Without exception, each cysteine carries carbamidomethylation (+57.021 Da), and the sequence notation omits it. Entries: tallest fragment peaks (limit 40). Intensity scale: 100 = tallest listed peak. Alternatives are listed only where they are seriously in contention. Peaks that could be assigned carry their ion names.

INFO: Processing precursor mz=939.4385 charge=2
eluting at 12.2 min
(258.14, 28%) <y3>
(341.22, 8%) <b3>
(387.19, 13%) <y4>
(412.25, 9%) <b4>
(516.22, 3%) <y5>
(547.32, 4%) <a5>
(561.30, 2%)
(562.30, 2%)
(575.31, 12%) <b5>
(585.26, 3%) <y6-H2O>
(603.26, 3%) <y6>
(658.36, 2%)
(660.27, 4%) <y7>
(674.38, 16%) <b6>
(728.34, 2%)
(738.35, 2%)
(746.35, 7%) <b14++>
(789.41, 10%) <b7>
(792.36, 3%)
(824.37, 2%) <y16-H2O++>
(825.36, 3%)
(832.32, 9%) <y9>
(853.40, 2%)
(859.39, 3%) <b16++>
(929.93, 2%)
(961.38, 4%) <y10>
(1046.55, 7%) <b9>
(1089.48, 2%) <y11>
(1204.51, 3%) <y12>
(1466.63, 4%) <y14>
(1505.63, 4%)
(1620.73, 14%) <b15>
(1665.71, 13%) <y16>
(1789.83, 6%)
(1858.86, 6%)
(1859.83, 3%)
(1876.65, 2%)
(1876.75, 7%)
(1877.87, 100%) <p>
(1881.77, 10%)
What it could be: {"VIQAYVDKEN[+0.9840]GGSEEPAA": "95%"}
Calculated monoisotopic mass: 1876.8691 Da
Precursor error: -3.5 ppm
Explained intensity: 82%
Backbone bonds with an ion: 14 of 17
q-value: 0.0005
Protein's organism: Akkermansia muciniphila

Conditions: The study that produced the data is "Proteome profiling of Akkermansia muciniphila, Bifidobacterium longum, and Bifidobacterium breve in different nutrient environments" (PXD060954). The sample was sourced from Akkermansia muciniphila ATCC BAA-835. Cell pellets lysed in 8 M urea, reduced, FASP alkylation and trypsin digestion, C18 ZipTip desalting; nanoElute C18 (25 cm Aurora) separation on a timsTOF Pro in positive DDA-PASEF mode; spectral counting (NSAF) quantification. Sample conditions: strain: ATCC BAA-835; treatment: monoculture; medium: BHI base medium; material: cell pellet; time: 24 h. Enzyme used for proteolysis: trypsin. The peptides were measured on timsTOF Pro.